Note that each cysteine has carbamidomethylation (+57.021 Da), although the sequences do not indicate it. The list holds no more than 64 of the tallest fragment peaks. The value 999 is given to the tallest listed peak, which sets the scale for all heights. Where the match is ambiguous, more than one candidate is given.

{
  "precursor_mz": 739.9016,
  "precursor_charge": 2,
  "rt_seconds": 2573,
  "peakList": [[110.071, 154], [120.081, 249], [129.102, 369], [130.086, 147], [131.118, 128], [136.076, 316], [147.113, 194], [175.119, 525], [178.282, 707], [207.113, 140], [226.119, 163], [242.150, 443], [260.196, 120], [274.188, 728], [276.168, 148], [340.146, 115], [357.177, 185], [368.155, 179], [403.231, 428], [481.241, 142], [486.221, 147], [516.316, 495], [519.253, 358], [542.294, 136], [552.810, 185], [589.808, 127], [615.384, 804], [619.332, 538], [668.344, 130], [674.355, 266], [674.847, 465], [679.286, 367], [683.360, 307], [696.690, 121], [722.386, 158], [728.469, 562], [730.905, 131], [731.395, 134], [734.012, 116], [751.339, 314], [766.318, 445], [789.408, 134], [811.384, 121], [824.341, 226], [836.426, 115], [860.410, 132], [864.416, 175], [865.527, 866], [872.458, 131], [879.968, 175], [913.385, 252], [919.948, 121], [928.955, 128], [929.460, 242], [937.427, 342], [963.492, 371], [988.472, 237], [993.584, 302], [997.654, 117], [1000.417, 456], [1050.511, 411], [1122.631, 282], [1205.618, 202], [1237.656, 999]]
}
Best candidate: IQDEQHLVIEVR (confident)
Elemental formula: C64H107N19O21
Mass error: -0.2 ppm
Share of listed intensity explained: 55%
Bond coverage: 11 of 11
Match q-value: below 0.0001
Organism: Homo sapiens
Observed mass: 1477.789 Da
Explained peaks: 110.071 immonium H | 175.119 y1+ | 242.150 b2+ | 274.188 y2+ | 357.177 b3+ | 403.231 y3+ | 486.221 b4+ | 516.316 y4+ | 552.810 y9-H2O++ | 615.384 y5+ | 619.332 y10++ | 674.355 y11-H2O++ | 674.847 y11-NH3++ | 683.360 y11++ | 728.469 y6+ | 730.905 prec-H2O++ | 731.395 prec-NH3++ | 751.339 b6+ | 836.426 a7+ | 864.416 b7+ | 865.527 y7+ | 963.492 b8+ | 993.584 y8+ | 1122.631 y9+ | 1205.618 b10+ | 1237.656 y10+

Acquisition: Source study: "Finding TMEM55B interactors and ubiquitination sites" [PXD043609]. This one is from Homo sapiens. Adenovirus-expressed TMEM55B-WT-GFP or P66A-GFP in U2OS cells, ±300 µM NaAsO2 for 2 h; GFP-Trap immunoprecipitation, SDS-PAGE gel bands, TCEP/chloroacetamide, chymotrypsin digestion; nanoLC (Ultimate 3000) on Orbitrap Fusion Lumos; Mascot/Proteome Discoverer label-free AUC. Recorded for this sample: strain: U2OS; material: cells; genotype: overexpression of TMEM55B-GFP; extract: GFP immunoprecipitation, gel bands. Fragmentation: HCD; instrument: Orbitrap Fusion Lumos.